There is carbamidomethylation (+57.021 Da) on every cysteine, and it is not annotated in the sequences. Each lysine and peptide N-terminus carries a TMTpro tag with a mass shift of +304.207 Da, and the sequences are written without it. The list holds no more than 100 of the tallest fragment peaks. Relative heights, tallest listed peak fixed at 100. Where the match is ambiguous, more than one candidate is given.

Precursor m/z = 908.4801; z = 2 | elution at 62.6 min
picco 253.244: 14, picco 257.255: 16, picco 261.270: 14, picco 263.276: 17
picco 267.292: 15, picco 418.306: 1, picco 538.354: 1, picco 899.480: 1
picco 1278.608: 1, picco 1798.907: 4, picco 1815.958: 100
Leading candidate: IQNDTETGDSK (0.60)
Labelled peaks:
- b1, 418.306
- y2, 538.354
- precursor-H2O++, 899.480
- b9, 1278.608
- precursor, 1815.958

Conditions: Species sampled: Cricetulus griseus. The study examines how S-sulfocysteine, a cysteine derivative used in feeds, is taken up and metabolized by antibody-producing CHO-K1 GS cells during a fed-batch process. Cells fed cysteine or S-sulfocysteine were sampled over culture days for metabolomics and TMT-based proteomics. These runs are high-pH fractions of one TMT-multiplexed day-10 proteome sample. Sample details: run type: fraction series; strain: CHO-K1 GS; material: cells; extract: tryptic peptides, high pH reversed-phase fraction; fraction: fraction 1. Digestion of the proteins employed trypsin. Spectra were acquired on timsTOF Pro.